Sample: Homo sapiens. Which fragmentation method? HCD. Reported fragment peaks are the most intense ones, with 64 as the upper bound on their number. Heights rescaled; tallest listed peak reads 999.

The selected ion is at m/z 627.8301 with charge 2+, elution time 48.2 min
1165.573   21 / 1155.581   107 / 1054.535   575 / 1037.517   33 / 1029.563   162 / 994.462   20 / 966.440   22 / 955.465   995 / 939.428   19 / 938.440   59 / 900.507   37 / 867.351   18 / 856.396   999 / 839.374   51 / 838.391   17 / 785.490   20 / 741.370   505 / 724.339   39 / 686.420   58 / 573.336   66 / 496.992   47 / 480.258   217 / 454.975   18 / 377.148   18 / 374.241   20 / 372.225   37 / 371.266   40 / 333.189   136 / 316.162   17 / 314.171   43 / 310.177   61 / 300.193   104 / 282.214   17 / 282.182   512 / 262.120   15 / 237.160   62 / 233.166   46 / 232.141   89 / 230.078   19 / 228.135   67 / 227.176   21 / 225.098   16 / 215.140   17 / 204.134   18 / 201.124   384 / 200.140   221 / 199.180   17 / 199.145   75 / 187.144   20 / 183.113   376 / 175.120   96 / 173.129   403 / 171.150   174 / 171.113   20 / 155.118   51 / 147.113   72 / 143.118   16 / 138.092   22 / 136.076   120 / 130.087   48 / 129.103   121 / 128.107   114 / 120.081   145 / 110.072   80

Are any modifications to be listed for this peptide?
No modifications to list.

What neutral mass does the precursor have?
A neutral mass of 1253.646 Da follows from (m/z − 1.00728) × 2.

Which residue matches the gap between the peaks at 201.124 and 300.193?
A difference of 99.069 is observed; it matches valine (V), residue mass 99.068.

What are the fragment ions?
120.08 -> imm. F, 171.15 -> VV-CO internal, 173.13 -> a2, 175.12 -> y1, 183.11 -> b2-H2O, 199.15 -> VV internal, 201.12 -> b2, 230.08 -> DN internal, 232.14 -> y2, 262.12 -> NF internal, 282.18 -> b3-H2O, 300.19 -> b3, 314.17 -> y5 2+, 316.16 -> y3-NH3, 333.19 -> y3, 377.15 -> DNF internal, 480.26 -> y4, 724.34 -> y6-NH3, 741.37 -> y6, 838.39 -> y7-H2O, 839.37 -> y7-NH3, 856.40 -> y7, 938.44 -> y8-NH3, 955.47 -> y8, 1037.52 -> y9-NH3, 1054.54 -> y9, 1155.58 -> y10

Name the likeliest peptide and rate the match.
* VTVVDNFFTGR: 99%